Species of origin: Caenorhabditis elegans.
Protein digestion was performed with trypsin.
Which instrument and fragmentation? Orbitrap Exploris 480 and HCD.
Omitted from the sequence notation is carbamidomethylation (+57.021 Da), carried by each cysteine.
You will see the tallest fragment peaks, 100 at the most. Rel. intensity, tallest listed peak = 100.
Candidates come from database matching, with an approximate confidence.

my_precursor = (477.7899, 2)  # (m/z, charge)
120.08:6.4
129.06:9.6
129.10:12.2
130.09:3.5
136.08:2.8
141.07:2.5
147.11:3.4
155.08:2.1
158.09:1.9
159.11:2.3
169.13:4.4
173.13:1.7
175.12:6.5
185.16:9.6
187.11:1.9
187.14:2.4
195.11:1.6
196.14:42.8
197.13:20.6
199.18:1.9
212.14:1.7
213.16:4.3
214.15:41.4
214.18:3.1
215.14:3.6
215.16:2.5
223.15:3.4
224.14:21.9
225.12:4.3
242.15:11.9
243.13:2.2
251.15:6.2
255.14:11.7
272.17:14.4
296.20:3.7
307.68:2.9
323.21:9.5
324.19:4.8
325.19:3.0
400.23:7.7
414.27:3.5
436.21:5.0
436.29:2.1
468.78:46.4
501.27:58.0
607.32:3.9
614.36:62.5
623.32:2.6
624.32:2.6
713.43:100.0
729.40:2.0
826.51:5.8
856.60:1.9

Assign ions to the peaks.
y(1) +R 175.12, y(2) +P 272.17, y(3) +Q 400.23, y(4) +T 501.27, y(5) +I 614.36, y(5) 2+ 307.68, y(6) +V 713.43, y(7) +I 826.51, b(2) +QI 242.15, y(1)-NH3 158.09, y(2)-NH3 255.14, b(2)-H2O 224.14, b(2)-NH3 225.12, b(3)-H2O 323.21, b(3)-NH3 324.19, b(4)-H2O 436.29, a(2) 214.15, precursor-H2O 2+ 468.78, internal IV-CO 185.16, internal IT-CO 187.14, internal IT-H2O 197.13, internal IV 213.16, internal IT 215.14

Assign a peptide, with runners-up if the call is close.
QIVITQPR [almost certain, 99%]

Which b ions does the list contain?
b2.

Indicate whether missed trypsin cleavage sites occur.
Count: 0.

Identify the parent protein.
Probable ATP-dependent RNA helicase DHX35 homolog (ddx-35, Q9BKQ8), residues 125 to 132.

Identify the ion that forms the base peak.
mz=713.43; ion=y(6); description=the last 6 residues (VITQPR), charge 1+